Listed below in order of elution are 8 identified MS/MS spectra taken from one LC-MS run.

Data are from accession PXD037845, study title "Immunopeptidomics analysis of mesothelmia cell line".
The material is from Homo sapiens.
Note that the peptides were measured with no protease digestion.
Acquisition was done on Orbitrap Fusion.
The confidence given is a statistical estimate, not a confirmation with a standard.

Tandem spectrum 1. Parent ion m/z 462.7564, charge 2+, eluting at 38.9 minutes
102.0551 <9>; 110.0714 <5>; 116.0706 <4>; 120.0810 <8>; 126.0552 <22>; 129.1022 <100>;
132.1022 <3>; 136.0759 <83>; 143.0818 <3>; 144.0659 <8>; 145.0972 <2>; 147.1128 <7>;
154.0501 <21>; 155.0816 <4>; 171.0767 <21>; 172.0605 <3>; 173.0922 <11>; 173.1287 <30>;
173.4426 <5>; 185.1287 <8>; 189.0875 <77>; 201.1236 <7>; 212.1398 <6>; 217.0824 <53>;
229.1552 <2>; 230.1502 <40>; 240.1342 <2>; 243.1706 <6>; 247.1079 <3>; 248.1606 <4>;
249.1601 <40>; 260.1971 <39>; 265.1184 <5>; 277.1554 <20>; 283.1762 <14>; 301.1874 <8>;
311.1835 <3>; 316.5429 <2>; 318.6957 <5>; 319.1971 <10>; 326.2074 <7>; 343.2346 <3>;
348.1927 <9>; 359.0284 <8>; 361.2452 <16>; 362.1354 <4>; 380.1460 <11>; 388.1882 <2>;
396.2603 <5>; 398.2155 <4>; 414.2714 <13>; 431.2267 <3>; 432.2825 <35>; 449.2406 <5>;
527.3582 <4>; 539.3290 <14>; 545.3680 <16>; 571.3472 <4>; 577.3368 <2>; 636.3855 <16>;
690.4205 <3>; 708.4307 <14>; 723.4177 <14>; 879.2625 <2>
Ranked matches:
- SEYIATKI, near certain, 99%
Ion assignments:
102.0551 <9> (immonium E); 110.0714 <5> (unassigned); 116.0706 <4> (unassigned); 120.0810 <8> (unassigned); 126.0552 <22> (unassigned); 129.1022 <100> (unassigned);
132.1022 <3> (y(1)); 136.0759 <83> (immonium Y); 143.0818 <3> (unassigned); 144.0659 <8> (unassigned); 145.0972 <2> (AT-CO internal); 147.1128 <7> (unassigned);
154.0501 <21> (unassigned); 155.0816 <4> (AT-H2O internal); 171.0767 <21> (unassigned); 172.0605 <3> (unassigned); 173.0922 <11> (AT internal); 173.1287 <30> (unassigned);
173.4426 <5> (unassigned); 185.1287 <8> (IA internal); 189.0875 <77> (a(2)); 201.1236 <7> (unassigned); 212.1398 <6> (TK-H2O internal); 217.0824 <53> (b(2));
229.1552 <2> (unassigned); 230.1502 <40> (TK internal); 240.1342 <2> (unassigned); 243.1706 <6> (y(2)-NH3); 247.1079 <3> (unassigned); 248.1606 <4> (unassigned);
249.1601 <40> (YI-CO internal); 260.1971 <39> (y(2)); 265.1184 <5> (unassigned); 277.1554 <20> (YI internal); 283.1762 <14> (ATK-H2O internal); 301.1874 <8> (ATK internal);
311.1835 <3> (unassigned); 316.5429 <2> (unassigned); 318.6957 <5> (unassigned); 319.1971 <10> (unassigned); 326.2074 <7> (unassigned); 343.2346 <3> (y(3)-H2O);
348.1927 <9> (YIA internal); 359.0284 <8> (unassigned); 361.2452 <16> (y(3)); 362.1354 <4> (b(3)-H2O); 380.1460 <11> (b(3)); 388.1882 <2> (unassigned);
396.2603 <5> (unassigned); 398.2155 <4> (unassigned); 414.2714 <13> (y(4)-H2O); 431.2267 <3> (unassigned); 432.2825 <35> (y(4)); 449.2406 <5> (YIAT internal);
527.3582 <4> (y(5)-H2O); 539.3290 <14> (unassigned); 545.3680 <16> (y(5)); 571.3472 <4> (unassigned); 577.3368 <2> (unassigned); 636.3855 <16> (unassigned);
690.4205 <3> (y(6)-H2O); 708.4307 <14> (y(6)); 723.4177 <14> (unassigned); 879.2625 <2> (unassigned)

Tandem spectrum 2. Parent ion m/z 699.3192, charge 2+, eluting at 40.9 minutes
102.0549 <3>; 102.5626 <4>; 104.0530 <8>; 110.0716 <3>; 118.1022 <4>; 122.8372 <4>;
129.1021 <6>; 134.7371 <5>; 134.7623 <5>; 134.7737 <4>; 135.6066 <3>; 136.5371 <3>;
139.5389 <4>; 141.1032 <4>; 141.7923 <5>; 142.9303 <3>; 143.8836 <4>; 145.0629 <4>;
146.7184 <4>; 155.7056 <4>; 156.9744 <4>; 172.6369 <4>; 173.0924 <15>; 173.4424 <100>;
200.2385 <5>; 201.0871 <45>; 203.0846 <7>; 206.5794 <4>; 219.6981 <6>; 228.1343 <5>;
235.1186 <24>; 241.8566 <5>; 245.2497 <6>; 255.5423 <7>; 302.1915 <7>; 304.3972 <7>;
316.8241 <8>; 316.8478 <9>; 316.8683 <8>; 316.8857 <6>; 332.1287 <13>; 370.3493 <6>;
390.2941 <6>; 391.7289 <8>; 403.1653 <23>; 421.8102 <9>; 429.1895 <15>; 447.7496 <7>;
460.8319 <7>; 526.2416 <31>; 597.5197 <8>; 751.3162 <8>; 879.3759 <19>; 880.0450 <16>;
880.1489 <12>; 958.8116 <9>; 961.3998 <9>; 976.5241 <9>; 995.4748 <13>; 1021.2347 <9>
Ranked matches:
- AEMAVQQNPHSW, very likely, 90%
Ion assignments:
102.0549 <3> (immonium E); 102.5626 <4> (unassigned); 104.0530 <8> (immonium M); 110.0716 <3> (immonium H); 118.1022 <4> (unassigned); 122.8372 <4> (unassigned);
129.1021 <6> (unassigned); 134.7371 <5> (unassigned); 134.7623 <5> (unassigned); 134.7737 <4> (unassigned); 135.6066 <3> (unassigned); 136.5371 <3> (unassigned);
139.5389 <4> (unassigned); 141.1032 <4> (unassigned); 141.7923 <5> (unassigned); 142.9303 <3> (unassigned); 143.8836 <4> (unassigned); 145.0629 <4> (unassigned);
146.7184 <4> (unassigned); 155.7056 <4> (unassigned); 156.9744 <4> (unassigned); 172.6369 <4> (unassigned); 173.0924 <15> (a(2)); 173.4424 <100> (unassigned);
200.2385 <5> (unassigned); 201.0871 <45> (b(2)); 203.0846 <7> (unassigned); 206.5794 <4> (unassigned); 219.6981 <6> (unassigned); 228.1343 <5> (unassigned);
235.1186 <24> (unassigned); 241.8566 <5> (unassigned); 245.2497 <6> (unassigned); 255.5423 <7> (unassigned); 302.1915 <7> (unassigned); 304.3972 <7> (unassigned);
316.8241 <8> (unassigned); 316.8478 <9> (unassigned); 316.8683 <8> (unassigned); 316.8857 <6> (unassigned); 332.1287 <13> (b(3)); 370.3493 <6> (unassigned);
390.2941 <6> (unassigned); 391.7289 <8> (unassigned); 403.1653 <23> (b(4)); 421.8102 <9> (unassigned); 429.1895 <15> (y(3)); 447.7496 <7> (unassigned);
460.8319 <7> (unassigned); 526.2416 <31> (y(4)); 597.5197 <8> (unassigned); 751.3162 <8> (y(6)-NH3); 879.3759 <19> (y(7)-NH3); 880.0450 <16> (unassigned);
880.1489 <12> (unassigned); 958.8116 <9> (unassigned); 961.3998 <9> (unassigned); 976.5241 <9> (unassigned); 995.4748 <13> (y(8)); 1021.2347 <9> (unassigned)

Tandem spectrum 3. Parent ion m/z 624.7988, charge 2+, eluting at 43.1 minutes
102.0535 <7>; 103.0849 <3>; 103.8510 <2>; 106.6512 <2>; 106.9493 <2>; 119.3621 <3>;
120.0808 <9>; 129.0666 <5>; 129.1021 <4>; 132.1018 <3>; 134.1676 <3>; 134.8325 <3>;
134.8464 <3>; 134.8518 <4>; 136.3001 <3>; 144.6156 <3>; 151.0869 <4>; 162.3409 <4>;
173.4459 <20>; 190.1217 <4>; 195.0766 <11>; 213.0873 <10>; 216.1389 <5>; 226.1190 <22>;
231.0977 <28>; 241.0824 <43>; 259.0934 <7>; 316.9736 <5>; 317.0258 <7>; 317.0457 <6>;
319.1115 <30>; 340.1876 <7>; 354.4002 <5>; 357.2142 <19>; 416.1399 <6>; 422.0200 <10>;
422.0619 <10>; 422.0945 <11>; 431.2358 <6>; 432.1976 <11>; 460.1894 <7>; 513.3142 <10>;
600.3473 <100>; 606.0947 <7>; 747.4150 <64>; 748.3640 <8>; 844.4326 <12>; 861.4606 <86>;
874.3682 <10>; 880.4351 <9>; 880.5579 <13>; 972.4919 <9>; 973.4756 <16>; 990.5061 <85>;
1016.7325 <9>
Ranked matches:
- EEENFSRPQI, near certain, 99%
Ion assignments:
102.0535 <7> (a(1)); 103.0849 <3> (unassigned); 103.8510 <2> (unassigned); 106.6512 <2> (unassigned); 106.9493 <2> (unassigned); 119.3621 <3> (unassigned);
120.0808 <9> (immonium F); 129.0666 <5> (unassigned); 129.1021 <4> (unassigned); 132.1018 <3> (y(1)); 134.1676 <3> (unassigned); 134.8325 <3> (unassigned);
134.8464 <3> (unassigned); 134.8518 <4> (unassigned); 136.3001 <3> (unassigned); 144.6156 <3> (unassigned); 151.0869 <4> (unassigned); 162.3409 <4> (unassigned);
173.4459 <20> (unassigned); 190.1217 <4> (unassigned); 195.0766 <11> (unassigned); 213.0873 <10> (unassigned); 216.1389 <5> (unassigned); 226.1190 <22> (PQ internal);
231.0977 <28> (a(2)); 241.0824 <43> (b(2)-H2O); 259.0934 <7> (b(2)); 316.9736 <5> (unassigned); 317.0258 <7> (unassigned); 317.0457 <6> (unassigned);
319.1115 <30> (unassigned); 340.1876 <7> (y(3)-NH3); 354.4002 <5> (unassigned); 357.2142 <19> (y(3)); 416.1399 <6> (unassigned); 422.0200 <10> (unassigned);
422.0619 <10> (unassigned); 422.0945 <11> (unassigned); 431.2358 <6> (y(7)++); 432.1976 <11> (unassigned); 460.1894 <7> (unassigned); 513.3142 <10> (y(4));
600.3473 <100> (y(5)); 606.0947 <7> (unassigned); 747.4150 <64> (y(6)); 748.3640 <8> (unassigned); 844.4326 <12> (y(7)-NH3); 861.4606 <86> (y(7));
874.3682 <10> (b(7)-H2O); 880.4351 <9> (unassigned); 880.5579 <13> (unassigned); 972.4919 <9> (y(8)-H2O); 973.4756 <16> (y(8)-NH3); 990.5061 <85> (y(8));
1016.7325 <9> (unassigned)

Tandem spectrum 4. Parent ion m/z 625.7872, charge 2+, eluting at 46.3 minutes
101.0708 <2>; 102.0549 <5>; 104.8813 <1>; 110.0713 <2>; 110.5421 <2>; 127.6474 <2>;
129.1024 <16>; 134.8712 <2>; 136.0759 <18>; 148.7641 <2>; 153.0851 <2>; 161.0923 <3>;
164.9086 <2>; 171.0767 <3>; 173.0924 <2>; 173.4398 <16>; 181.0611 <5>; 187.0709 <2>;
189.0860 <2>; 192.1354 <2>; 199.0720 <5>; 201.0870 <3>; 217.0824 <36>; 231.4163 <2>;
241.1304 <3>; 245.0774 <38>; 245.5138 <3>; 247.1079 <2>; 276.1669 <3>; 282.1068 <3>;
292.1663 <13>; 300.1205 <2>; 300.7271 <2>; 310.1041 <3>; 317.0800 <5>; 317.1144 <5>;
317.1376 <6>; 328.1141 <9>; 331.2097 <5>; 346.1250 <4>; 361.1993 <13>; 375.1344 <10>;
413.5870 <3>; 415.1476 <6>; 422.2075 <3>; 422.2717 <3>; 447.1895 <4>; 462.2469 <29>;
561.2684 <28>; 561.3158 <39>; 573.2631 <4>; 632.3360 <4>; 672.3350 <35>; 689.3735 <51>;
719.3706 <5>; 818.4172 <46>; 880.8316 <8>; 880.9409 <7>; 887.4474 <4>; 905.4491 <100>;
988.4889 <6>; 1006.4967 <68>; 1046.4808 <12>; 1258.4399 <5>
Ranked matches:
- DETSEQVTRW, near certain, 99%
Ion assignments:
101.0708 <2> (immonium Q); 102.0549 <5> (immonium E); 104.8813 <1> (unassigned); 110.0713 <2> (unassigned); 110.5421 <2> (unassigned); 127.6474 <2> (unassigned);
129.1024 <16> (unassigned); 134.8712 <2> (unassigned); 136.0759 <18> (unassigned); 148.7641 <2> (unassigned); 153.0851 <2> (unassigned); 161.0923 <3> (TS-CO internal);
164.9086 <2> (unassigned); 171.0767 <3> (TS-H2O internal); 173.0924 <2> (unassigned); 173.4398 <16> (unassigned); 181.0611 <5> (unassigned); 187.0709 <2> (unassigned);
189.0860 <2> (TS internal); 192.1354 <2> (unassigned); 199.0720 <5> (unassigned); 201.0870 <3> (unassigned); 217.0824 <36> (a(2)); 231.4163 <2> (unassigned);
241.1304 <3> (unassigned); 245.0774 <38> (b(2)); 245.5138 <3> (unassigned); 247.1079 <2> (unassigned); 276.1669 <3> (unassigned); 282.1068 <3> (unassigned);
292.1663 <13> (unassigned); 300.1205 <2> (unassigned); 300.7271 <2> (unassigned); 310.1041 <3> (unassigned); 317.0800 <5> (unassigned); 317.1144 <5> (unassigned);
317.1376 <6> (unassigned); 328.1141 <9> (b(3)-H2O); 331.2097 <5> (unassigned); 346.1250 <4> (b(3)); 361.1993 <13> (y(2)); 375.1344 <10> (unassigned);
413.5870 <3> (unassigned); 415.1476 <6> (b(4)-H2O); 422.2075 <3> (unassigned); 422.2717 <3> (unassigned); 447.1895 <4> (unassigned); 462.2469 <29> (y(3));
561.2684 <28> (unassigned); 561.3158 <39> (y(4)); 573.2631 <4> (unassigned); 632.3360 <4> (unassigned); 672.3350 <35> (unassigned); 689.3735 <51> (y(5));
719.3706 <5> (unassigned); 818.4172 <46> (y(6)); 880.8316 <8> (unassigned); 880.9409 <7> (unassigned); 887.4474 <4> (y(7)-H2O); 905.4491 <100> (y(7));
988.4889 <6> (y(8)-H2O); 1006.4967 <68> (y(8)); 1046.4808 <12> (b(9)); 1258.4399 <5> (unassigned)

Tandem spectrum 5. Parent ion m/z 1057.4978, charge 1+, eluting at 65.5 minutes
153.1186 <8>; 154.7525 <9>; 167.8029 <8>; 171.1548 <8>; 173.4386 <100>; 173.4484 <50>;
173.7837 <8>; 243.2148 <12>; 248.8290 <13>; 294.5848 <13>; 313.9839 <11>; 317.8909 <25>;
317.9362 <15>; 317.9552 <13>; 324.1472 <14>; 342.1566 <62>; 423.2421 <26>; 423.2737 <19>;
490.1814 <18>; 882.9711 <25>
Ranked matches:
- SESADLIHW, very likely, 90%
Ion assignments:
153.1186 <8> (unassigned); 154.7525 <9> (unassigned); 167.8029 <8> (unassigned); 171.1548 <8> (unassigned); 173.4386 <100> (unassigned); 173.4484 <50> (unassigned);
173.7837 <8> (unassigned); 243.2148 <12> (unassigned); 248.8290 <13> (unassigned); 294.5848 <13> (unassigned); 313.9839 <11> (unassigned); 317.8909 <25> (unassigned);
317.9362 <15> (unassigned); 317.9552 <13> (unassigned); 324.1472 <14> (y(2)-H2O); 342.1566 <62> (y(2)); 423.2421 <26> (unassigned); 423.2737 <19> (unassigned);
490.1814 <18> (b(5)); 882.9711 <25> (unassigned)

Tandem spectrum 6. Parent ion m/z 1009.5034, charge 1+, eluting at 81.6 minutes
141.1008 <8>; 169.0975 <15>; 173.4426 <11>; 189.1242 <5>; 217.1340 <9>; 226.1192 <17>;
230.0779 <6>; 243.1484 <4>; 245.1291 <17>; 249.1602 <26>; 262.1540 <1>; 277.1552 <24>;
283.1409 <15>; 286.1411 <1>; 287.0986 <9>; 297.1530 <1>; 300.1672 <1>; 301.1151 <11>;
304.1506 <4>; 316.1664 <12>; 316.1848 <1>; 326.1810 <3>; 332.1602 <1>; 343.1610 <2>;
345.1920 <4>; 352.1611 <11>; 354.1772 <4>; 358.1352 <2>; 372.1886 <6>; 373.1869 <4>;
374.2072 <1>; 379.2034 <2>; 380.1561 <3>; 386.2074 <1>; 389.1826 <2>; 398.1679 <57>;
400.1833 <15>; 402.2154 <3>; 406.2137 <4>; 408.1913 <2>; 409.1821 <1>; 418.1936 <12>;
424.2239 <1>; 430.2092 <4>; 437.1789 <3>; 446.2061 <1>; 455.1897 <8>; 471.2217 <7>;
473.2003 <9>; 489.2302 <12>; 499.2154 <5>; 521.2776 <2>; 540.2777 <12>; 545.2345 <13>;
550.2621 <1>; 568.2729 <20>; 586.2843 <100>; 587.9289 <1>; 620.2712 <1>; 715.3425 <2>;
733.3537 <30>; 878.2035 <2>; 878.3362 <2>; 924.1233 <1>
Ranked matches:
- YIFPAGGDGL, near certain, 99%
Ion assignments:
141.1008 <8> (PA-CO internal); 169.0975 <15> (PA internal); 173.4426 <11> (unassigned); 189.1242 <5> (y(2)); 217.1340 <9> (FP-CO internal); 226.1192 <17> (PAG internal);
230.0779 <6> (GGD internal); 243.1484 <4> (unassigned); 245.1291 <17> (FP internal); 249.1602 <26> (a(2)); 262.1540 <1> (unassigned); 277.1552 <24> (b(2));
283.1409 <15> (PAGG internal); 286.1411 <1> (y(3)-H2O); 287.0986 <9> (GGDG internal); 297.1530 <1> (unassigned); 300.1672 <1> (unassigned); 301.1151 <11> (AGGD internal);
304.1506 <4> (y(3)); 316.1664 <12> (FPA internal); 316.1848 <1> (unassigned); 326.1810 <3> (unassigned); 332.1602 <1> (unassigned); 343.1610 <2> (y(4)-H2O);
345.1920 <4> (unassigned); 352.1611 <11> (unassigned); 354.1772 <4> (unassigned); 358.1352 <2> (unassigned); 372.1886 <6> (unassigned); 373.1869 <4> (FPAG internal);
374.2072 <1> (unassigned); 379.2034 <2> (unassigned); 380.1561 <3> (unassigned); 386.2074 <1> (unassigned); 389.1826 <2> (unassigned); 398.1679 <57> (PAGGD internal);
400.1833 <15> (y(5)-H2O); 402.2154 <3> (unassigned); 406.2137 <4> (unassigned); 408.1913 <2> (unassigned); 409.1821 <1> (unassigned); 418.1936 <12> (y(5));
424.2239 <1> (b(3)); 430.2092 <4> (unassigned); 437.1789 <3> (unassigned); 446.2061 <1> (unassigned); 455.1897 <8> (PAGGDG internal); 471.2217 <7> (y(6)-H2O);
473.2003 <9> (unassigned); 489.2302 <12> (y(6)); 499.2154 <5> (unassigned); 521.2776 <2> (b(4)); 540.2777 <12> (unassigned); 545.2345 <13> (unassigned);
550.2621 <1> (unassigned); 568.2729 <20> (y(7)-H2O); 586.2843 <100> (y(7)); 587.9289 <1> (unassigned); 620.2712 <1> (unassigned); 715.3425 <2> (y(8)-H2O);
733.3537 <30> (y(8)); 878.2035 <2> (unassigned); 878.3362 <2> (unassigned); 924.1233 <1> (unassigned)

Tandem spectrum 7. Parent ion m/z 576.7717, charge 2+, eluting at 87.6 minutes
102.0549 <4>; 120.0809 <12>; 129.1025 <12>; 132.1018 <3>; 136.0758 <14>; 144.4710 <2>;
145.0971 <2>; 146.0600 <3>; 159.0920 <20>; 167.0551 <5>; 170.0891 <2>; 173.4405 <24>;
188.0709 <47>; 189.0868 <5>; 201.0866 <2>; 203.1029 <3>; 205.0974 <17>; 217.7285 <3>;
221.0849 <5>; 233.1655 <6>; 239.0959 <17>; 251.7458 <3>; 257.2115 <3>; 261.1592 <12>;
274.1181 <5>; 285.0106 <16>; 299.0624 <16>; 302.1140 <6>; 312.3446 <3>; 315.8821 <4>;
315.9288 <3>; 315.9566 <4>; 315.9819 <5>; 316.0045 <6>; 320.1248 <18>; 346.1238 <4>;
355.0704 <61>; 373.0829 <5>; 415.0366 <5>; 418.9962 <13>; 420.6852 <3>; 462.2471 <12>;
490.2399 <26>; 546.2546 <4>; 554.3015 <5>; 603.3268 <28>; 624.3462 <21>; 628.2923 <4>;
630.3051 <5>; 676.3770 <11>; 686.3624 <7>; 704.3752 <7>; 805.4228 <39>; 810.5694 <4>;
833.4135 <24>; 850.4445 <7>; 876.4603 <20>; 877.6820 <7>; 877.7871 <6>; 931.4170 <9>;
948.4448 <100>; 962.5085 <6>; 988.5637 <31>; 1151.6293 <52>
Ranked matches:
- REGFITEDW, near certain, 99%
Ion assignments:
102.0549 <4> (immonium E); 120.0809 <12> (immonium F); 129.1025 <12> (unassigned); 132.1018 <3> (unassigned); 136.0758 <14> (unassigned); 144.4710 <2> (unassigned);
145.0971 <2> (unassigned); 146.0600 <3> (unassigned); 159.0920 <20> (immonium W); 167.0551 <5> (unassigned); 170.0891 <2> (unassigned); 173.4405 <24> (unassigned);
188.0709 <47> (unassigned); 189.0868 <5> (unassigned); 201.0866 <2> (unassigned); 203.1029 <3> (unassigned); 205.0974 <17> (y(1)); 217.7285 <3> (unassigned);
221.0849 <5> (unassigned); 233.1655 <6> (unassigned); 239.0959 <17> (unassigned); 251.7458 <3> (unassigned); 257.2115 <3> (unassigned); 261.1592 <12> (unassigned);
274.1181 <5> (unassigned); 285.0106 <16> (unassigned); 299.0624 <16> (unassigned); 302.1140 <6> (y(2)-H2O); 312.3446 <3> (unassigned); 315.8821 <4> (unassigned);
315.9288 <3> (unassigned); 315.9566 <4> (unassigned); 315.9819 <5> (unassigned); 316.0045 <6> (unassigned); 320.1248 <18> (y(2)); 346.1238 <4> (TED internal);
355.0704 <61> (unassigned); 373.0829 <5> (unassigned); 415.0366 <5> (unassigned); 418.9962 <13> (unassigned); 420.6852 <3> (unassigned); 462.2471 <12> (a(4));
490.2399 <26> (b(4)); 546.2546 <4> (unassigned); 554.3015 <5> (unassigned); 603.3268 <28> (b(5)); 624.3462 <21> (unassigned); 628.2923 <4> (unassigned);
630.3051 <5> (unassigned); 676.3770 <11> (a(6)); 686.3624 <7> (b(6)-H2O); 704.3752 <7> (b(6)); 805.4228 <39> (a(7)); 810.5694 <4> (unassigned);
833.4135 <24> (b(7)); 850.4445 <7> (unassigned); 876.4603 <20> (unassigned); 877.6820 <7> (unassigned); 877.7871 <6> (unassigned); 931.4170 <9> (b(8)-NH3);
948.4448 <100> (b(8)); 962.5085 <6> (unassigned); 988.5637 <31> (unassigned); 1151.6293 <52> (unassigned)

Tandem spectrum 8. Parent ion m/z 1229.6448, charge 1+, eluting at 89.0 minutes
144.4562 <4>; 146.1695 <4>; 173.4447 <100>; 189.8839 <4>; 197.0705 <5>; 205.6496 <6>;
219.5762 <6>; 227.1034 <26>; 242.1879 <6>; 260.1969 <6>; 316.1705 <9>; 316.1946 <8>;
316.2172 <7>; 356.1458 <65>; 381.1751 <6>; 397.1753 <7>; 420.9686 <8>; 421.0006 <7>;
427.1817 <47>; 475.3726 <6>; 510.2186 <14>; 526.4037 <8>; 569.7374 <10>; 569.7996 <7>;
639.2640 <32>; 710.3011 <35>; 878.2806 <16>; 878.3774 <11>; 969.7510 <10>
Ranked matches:
- (pyro)-QTAPEEAFIKL, near certain, 99%
Ion assignments:
144.4562 <4> (unassigned); 146.1695 <4> (unassigned); 173.4447 <100> (unassigned); 189.8839 <4> (unassigned); 197.0705 <5> (unassigned); 205.6496 <6> (unassigned);
219.5762 <6> (unassigned); 227.1034 <26> (unassigned); 242.1879 <6> (y(2)-H2O); 260.1969 <6> (y(2)); 316.1705 <9> (unassigned); 316.1946 <8> (unassigned);
316.2172 <7> (unassigned); 356.1458 <65> (unassigned); 381.1751 <6> (b(4)); 397.1753 <7> (unassigned); 420.9686 <8> (unassigned); 421.0006 <7> (unassigned);
427.1817 <47> (unassigned); 475.3726 <6> (unassigned); 510.2186 <14> (b(5)); 526.4037 <8> (unassigned); 569.7374 <10> (unassigned); 569.7996 <7> (unassigned);
639.2640 <32> (b(6)); 710.3011 <35> (b(7)); 878.2806 <16> (unassigned); 878.3774 <11> (unassigned); 969.7510 <10> (unassigned)